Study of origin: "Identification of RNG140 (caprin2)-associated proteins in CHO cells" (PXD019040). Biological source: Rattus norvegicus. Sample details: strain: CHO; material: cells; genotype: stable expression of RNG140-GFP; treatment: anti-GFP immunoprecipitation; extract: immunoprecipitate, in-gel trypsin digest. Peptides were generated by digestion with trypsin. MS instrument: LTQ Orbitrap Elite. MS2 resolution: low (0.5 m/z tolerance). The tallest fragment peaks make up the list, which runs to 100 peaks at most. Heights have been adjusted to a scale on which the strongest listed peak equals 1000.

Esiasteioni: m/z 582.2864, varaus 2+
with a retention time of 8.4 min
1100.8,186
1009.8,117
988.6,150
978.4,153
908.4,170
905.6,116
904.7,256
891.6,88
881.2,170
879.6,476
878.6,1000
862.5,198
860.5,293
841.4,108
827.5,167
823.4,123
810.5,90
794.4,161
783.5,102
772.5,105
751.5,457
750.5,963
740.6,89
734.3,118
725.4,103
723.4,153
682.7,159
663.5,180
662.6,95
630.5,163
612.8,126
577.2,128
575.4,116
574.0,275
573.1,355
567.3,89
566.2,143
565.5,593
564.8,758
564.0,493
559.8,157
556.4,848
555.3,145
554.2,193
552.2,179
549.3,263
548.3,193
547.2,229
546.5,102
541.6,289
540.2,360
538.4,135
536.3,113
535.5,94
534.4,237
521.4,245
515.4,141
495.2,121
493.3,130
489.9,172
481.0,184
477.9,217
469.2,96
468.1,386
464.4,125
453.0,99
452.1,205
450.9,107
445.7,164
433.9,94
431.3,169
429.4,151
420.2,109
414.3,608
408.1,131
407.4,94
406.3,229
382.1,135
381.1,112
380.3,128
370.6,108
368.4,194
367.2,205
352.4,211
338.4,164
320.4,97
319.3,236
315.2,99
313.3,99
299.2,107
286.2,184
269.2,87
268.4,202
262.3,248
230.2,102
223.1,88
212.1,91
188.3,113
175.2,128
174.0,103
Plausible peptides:
* VSVQSEQSGSR	near certain, 99%
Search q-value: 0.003
Protein match: Caprin family member 2 (Caprin2, A0ABK0M449)
Position in protein: 515-525
Protein's organism: Rattus norvegicus
Measured neutral mass: 1162.558 Da
Termini: one end was not made by the enzyme
Residues whose order the peaks leave open: V1-V3
Identified fragments:
175.2,y1 +R
262.3,y2 +S
319.3,y3 +G
406.3,y4 +S
534.4,y5 +Q
663.5,y6 +E
750.5,y7 +S
878.6,y8 +Q
286.2,b3 +VSV
414.3,b4 +Q
860.5,y8-18
827.5,b8-18
573.1,precursor-18^2
535.5,y5 M+1
751.5,y7 M+1
879.6,y8 M+1